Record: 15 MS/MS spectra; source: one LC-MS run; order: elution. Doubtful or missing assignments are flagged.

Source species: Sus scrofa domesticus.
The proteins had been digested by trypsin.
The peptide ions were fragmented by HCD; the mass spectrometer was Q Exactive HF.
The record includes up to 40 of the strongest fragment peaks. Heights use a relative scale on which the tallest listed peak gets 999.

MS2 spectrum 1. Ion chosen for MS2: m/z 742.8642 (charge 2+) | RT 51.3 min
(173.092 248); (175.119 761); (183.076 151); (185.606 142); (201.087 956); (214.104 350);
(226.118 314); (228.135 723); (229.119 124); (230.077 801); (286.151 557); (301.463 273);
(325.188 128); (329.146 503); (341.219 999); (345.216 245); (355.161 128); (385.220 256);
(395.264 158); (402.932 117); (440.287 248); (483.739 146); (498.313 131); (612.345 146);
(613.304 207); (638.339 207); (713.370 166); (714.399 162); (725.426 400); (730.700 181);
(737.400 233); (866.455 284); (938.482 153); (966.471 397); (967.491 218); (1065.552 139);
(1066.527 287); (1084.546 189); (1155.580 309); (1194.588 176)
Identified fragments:
201.09 y2-H2O
228.14 internal VAG
230.08 b2
325.19 internal PQV
329.15 b3
483.74 b9++
613.30 b6
938.48 a9
966.47 b9
1065.55 b10
1066.53 y10-H2O
1084.55 y10
1155.58 y11
1194.59 b11
Potential peptides:
1. NDVAGRQPQVEAEA picked at isotope +1 (prob. 99%)
Matched intensity: 42%

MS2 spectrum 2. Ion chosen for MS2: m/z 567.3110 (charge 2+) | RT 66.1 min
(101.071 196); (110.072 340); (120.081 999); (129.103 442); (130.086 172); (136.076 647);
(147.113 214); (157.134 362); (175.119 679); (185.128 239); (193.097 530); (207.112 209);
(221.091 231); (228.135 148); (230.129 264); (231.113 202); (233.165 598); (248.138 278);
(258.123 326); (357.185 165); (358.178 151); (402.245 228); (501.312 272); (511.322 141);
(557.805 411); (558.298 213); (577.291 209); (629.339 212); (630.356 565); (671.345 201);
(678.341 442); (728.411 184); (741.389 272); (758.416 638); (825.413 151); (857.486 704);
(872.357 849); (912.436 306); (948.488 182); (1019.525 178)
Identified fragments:
101.07 a1
120.08 imm(F)
175.12 y1
228.14 internal VQ
248.14 a2
258.12 b2-H2O
358.18 b3-NH3
402.25 y3
501.31 y4
557.81 p-H2O++
558.30 p-NH3++
630.36 y5
741.39 y6-NH3
758.42 y6
857.49 y7
Potential peptides:
1. QFVQEVVQR picked at isotope +1 (prob. 99%)
Matched intensity: 44%

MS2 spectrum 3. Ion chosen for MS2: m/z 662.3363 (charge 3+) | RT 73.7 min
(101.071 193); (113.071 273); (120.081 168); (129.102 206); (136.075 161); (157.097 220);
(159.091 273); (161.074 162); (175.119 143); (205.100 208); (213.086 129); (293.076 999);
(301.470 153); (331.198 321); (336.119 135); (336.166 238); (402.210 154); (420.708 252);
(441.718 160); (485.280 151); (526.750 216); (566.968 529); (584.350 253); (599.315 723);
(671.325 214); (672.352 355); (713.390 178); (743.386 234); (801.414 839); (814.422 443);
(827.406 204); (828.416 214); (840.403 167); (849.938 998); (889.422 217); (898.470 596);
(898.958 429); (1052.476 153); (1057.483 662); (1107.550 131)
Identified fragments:
129.10 y1-H2O
485.28 b5
584.35 b6
672.35 y6
713.39 b7
743.39 y7
814.42 y8
828.42 b8
1057.48 b10
Potential peptides:
1. RGSIAVEDNDIAAPVEEAK picked at isotope +1 (prob. 90%)
Matched intensity: 22%

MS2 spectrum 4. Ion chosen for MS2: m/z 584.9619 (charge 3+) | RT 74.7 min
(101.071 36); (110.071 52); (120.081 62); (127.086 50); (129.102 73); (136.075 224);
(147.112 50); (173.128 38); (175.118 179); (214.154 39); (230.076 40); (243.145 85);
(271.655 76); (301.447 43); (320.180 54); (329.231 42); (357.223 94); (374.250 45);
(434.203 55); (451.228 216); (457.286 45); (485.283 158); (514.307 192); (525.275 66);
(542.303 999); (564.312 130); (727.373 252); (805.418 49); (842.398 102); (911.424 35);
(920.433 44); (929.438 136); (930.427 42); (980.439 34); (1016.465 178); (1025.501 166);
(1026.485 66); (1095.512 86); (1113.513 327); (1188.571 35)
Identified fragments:
101.07 imm(Q)
120.08 imm(F)
136.08 imm(Y)
175.12 y1
243.15 b4++
271.66 b5++
320.18 b6++
329.23 a3
357.22 b3
434.20 y3-NH3
451.23 y3
457.29 a4
485.28 b4
514.31 a5
525.28 b5-NH3
542.30 b5
564.31 y4
727.37 y5
842.40 y6
911.42 y7-H2O
929.44 y7
1016.47 y8
1025.50 b10
1095.51 y9-H2O
1113.51 y9
1188.57 b11
Potential peptides:
1. RTVQGPPSSDYIFER picked at isotope +1 (prob. 99%)
Matched intensity: 86%

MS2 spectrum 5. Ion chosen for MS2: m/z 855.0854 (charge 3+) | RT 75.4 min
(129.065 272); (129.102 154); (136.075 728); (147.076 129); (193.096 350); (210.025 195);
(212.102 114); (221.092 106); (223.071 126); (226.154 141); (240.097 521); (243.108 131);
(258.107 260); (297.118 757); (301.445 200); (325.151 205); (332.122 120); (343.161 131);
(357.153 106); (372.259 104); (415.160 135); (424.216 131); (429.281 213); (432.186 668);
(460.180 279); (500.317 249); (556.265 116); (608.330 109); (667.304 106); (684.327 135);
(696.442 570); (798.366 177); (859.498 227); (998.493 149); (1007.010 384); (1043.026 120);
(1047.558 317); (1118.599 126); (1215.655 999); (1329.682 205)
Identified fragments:
129.07 internal AG
129.10 y1-H2O
136.08 imm(Y)
193.10 internal GY-CO
212.10 internal NP
221.09 internal GY
226.15 internal PK
240.10 b2-H2O
243.11 internal NQ
258.11 b2
297.12 b3-H2O
343.16 internal PSGT
357.15 internal NQN
372.26 y3
429.28 y4
460.18 b4-H2O
500.32 y5
608.33 y12++
696.44 y7
859.50 y8
998.49 y20-NH3++
1007.01 y20++
1047.56 y10
1118.60 y11
1215.66 y12
1329.68 y13
Potential peptides:
1. EQGYAPSGTVNQNPAGMYPVAGPKK picked at isotope +2 (prob. 90%)
Matched intensity: 75%

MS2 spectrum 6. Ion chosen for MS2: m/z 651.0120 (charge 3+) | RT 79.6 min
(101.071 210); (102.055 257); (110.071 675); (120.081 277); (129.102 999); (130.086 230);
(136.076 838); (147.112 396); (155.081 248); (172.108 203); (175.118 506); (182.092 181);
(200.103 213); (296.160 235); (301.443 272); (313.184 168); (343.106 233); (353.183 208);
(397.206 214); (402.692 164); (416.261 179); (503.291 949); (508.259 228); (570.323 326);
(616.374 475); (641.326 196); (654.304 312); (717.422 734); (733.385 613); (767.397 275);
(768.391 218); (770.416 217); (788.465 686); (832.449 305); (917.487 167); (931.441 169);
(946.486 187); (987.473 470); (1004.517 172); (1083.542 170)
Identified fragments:
101.07 imm(Q)
102.06 imm(E)
136.08 imm(Y)
172.11 internal QA-CO
175.12 y1
200.10 internal QA
313.18 internal LQA
416.26 y3
503.29 y4
508.26 b9-H2O++
570.32 b5
616.37 y5
717.42 y6
733.39 b6
788.47 y7
832.45 b7
917.49 y8
946.49 b8
1004.52 y9
Potential peptides:
1. KLQAEYVNSEATISQLR picked at isotope +1 (prob. 95%)
Matched intensity: 54%

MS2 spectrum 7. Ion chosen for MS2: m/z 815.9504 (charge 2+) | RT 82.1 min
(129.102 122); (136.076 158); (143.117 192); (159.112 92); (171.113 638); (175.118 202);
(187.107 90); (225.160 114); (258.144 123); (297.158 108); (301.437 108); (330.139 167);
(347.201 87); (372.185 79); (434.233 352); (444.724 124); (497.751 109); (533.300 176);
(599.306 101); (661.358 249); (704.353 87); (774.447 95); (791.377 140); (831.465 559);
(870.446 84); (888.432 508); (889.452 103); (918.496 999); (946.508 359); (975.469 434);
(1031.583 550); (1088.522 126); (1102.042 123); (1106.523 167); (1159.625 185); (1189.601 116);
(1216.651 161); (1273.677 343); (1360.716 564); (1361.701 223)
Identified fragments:
143.12 a2
159.11 internal VS-CO
171.11 b2
175.12 y1
187.11 internal VS
258.14 internal AVS
330.14 internal SGGQ
347.20 y3
434.23 y4
533.30 y5
599.31 b7
661.36 y6
774.45 y7
831.47 y8
918.50 y9
1031.58 y10
1159.63 y11
1216.65 y12
1273.68 y13
1360.72 y14
Potential peptides:
1. VAVSGGQLSGLQVSTAR picked at isotope +1 (prob. 99%)
Matched intensity: 64%

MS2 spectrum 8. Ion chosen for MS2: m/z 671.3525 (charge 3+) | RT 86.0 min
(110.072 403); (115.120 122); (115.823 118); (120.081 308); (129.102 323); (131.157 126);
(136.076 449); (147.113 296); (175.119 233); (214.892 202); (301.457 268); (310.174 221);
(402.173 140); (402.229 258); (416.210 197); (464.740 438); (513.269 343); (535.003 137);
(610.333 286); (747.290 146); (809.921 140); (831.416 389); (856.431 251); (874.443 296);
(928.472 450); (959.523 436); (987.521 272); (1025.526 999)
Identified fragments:
136.08 imm(Y)
175.12 y1
416.21 y7++
464.74 y8++
513.27 y9++
610.33 b5
831.42 y7
856.43 b7-H2O
874.44 b7
928.47 y8
987.52 b8
1025.53 y9
Potential peptides:
1. REPQVYTLPPPTEELSR (prob. 90%)
Matched intensity: 56%
Peptide ends: one end was not made by the enzyme

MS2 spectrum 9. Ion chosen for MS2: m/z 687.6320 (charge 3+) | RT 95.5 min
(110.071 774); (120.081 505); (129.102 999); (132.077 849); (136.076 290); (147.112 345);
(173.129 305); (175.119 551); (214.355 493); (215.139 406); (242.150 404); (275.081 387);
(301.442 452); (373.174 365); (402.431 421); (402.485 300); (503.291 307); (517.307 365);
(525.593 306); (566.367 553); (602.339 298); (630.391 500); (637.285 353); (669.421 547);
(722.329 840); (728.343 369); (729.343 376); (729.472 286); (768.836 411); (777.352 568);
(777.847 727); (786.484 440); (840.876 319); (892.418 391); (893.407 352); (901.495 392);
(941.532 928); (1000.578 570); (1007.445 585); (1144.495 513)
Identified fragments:
110.07 imm(H)
175.12 y1
275.08 b2
503.29 y4
722.33 y12++
777.35 y13-H2O++
777.85 y13-NH3++
892.42 y7
893.41 y15++
1007.45 y8
1144.50 y9
Potential peptides:
1. NC[Carbamidomethyl]DVQGLEHDMEEINTR picked at isotope +1 (prob. 99%)
Matched intensity: 31%

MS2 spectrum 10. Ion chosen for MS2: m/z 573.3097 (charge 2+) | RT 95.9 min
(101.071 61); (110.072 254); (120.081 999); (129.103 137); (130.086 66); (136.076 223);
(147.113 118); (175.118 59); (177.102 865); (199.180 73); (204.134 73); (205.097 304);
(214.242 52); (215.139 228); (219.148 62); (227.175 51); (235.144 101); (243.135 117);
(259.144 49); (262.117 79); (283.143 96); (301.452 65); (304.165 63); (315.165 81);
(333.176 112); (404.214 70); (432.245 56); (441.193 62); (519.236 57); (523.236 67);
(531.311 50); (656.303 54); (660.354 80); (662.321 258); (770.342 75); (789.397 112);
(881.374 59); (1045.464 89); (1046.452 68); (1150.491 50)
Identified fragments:
129.10 y1-H2O
130.09 y1-NH3
147.11 y1
204.13 y2
215.14 a2
243.14 b2
315.17 y3-H2O
333.18 y3
432.25 y4
531.31 y5
660.35 y6
789.40 y7
Potential peptides:
1. ELLEEVVEGK picked at isotope +1 (prob. 99%)
Matched intensity: 22%

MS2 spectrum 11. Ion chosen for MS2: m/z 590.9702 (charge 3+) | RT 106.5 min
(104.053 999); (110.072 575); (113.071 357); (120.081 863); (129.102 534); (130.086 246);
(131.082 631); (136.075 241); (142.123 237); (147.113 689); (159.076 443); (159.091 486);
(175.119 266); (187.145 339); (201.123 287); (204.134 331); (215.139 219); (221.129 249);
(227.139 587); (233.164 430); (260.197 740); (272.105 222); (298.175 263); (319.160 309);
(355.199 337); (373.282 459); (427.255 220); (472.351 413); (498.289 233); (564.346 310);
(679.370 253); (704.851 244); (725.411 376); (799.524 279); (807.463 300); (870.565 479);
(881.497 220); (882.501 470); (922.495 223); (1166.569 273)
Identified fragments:
120.08 imm(F)
136.08 imm(Y)
175.12 y1
187.15 a2
215.14 b2
564.35 y4
679.37 y5
704.85 y11++
807.46 y6
922.50 y7
1166.57 y9
Potential peptides:
1. LTFLEEDDKDLYIR picked at isotope +1 (prob. 99%)
Matched intensity: 23%

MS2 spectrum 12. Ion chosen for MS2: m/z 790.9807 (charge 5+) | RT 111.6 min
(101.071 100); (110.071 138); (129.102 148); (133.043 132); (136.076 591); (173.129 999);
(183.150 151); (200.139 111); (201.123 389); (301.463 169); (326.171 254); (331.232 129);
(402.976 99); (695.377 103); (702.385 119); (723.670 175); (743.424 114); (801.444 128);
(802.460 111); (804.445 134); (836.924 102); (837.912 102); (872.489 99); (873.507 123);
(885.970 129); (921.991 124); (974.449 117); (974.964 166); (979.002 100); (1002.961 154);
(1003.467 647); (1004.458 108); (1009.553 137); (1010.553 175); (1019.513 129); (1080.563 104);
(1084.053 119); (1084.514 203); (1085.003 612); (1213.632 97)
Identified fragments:
101.07 imm(Q)
110.07 imm(H)
129.10 y1-H2O
133.04 a1
136.08 imm(Y)
200.14 y2-H2O
201.12 y2-NH3
326.17 internal PLD
331.23 y3
695.38 y13-H2O++
743.42 y7
804.45 y15++
885.97 y16++
979.00 y18++
1084.05 y20++
Potential peptides:
1. C[Carbamidomethyl]SDAAGYPHATHDLEGTPLDAYSIQGQHTISPLDLAK picked at isotope +1 (prob. 60%)

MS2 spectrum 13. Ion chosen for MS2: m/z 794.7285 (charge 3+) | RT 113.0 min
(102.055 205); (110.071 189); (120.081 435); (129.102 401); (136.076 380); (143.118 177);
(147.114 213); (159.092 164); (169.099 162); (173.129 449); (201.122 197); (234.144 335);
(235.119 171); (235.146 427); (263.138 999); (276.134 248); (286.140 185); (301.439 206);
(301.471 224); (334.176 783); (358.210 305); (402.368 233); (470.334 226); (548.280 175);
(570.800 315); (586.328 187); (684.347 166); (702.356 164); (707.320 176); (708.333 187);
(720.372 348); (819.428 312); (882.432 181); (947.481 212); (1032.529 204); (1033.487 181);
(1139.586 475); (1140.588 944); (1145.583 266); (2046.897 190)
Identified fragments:
102.06 imm(E)
110.07 imm(H)
129.10 y1-H2O
147.11 y1
234.14 y2
235.12 b2
702.36 b7-H2O
720.37 b7
819.43 b8
947.48 b9
1032.53 y9
1145.58 y10
Potential peptides:
1. HPAVESVVQC[Carbamidomethyl]EIDEDVIQVSK picked at isotope +1 (prob. 90%)
Matched intensity: 25%

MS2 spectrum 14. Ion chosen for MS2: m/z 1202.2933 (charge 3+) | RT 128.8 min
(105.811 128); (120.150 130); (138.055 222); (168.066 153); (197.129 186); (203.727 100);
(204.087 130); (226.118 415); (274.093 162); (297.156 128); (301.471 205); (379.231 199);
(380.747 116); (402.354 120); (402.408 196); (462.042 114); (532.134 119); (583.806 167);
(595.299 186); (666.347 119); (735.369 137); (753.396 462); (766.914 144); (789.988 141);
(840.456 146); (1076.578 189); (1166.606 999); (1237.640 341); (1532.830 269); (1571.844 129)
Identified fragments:
197.13 internal PV
226.12 internal PQ
379.23 internal PPLA
583.81 y12++
595.30 b6
666.35 b7
735.37 b8-H2O
766.91 y16++
840.46 y8
1076.58 b11
1166.61 y12
1237.64 y13
1532.83 y16
Potential peptides:
1. AESPPLASPLLN[Deamidated]GAPAQETPQPVVAPGATSPPSSPLR picked at isotope +2 (prob. 50%)

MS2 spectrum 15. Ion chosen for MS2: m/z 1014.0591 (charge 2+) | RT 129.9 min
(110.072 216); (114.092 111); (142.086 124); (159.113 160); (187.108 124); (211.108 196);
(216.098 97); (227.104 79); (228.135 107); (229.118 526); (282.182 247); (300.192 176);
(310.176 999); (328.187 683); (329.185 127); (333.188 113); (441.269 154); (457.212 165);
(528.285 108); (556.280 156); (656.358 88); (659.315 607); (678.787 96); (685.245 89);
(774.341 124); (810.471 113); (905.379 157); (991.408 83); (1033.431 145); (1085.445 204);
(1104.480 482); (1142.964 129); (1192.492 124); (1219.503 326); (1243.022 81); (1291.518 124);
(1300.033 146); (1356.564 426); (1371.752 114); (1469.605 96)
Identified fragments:
110.07 imm(H)
457.21 b4
528.29 a5
556.28 b5
810.47 y7
1371.75 y12
Potential peptides:
1. VPEMVVPDVHLPEVQLPK picked at isotope +1 (prob. 45%)
2. IGFASVPQARPLTRDVSGR (prob. 5%)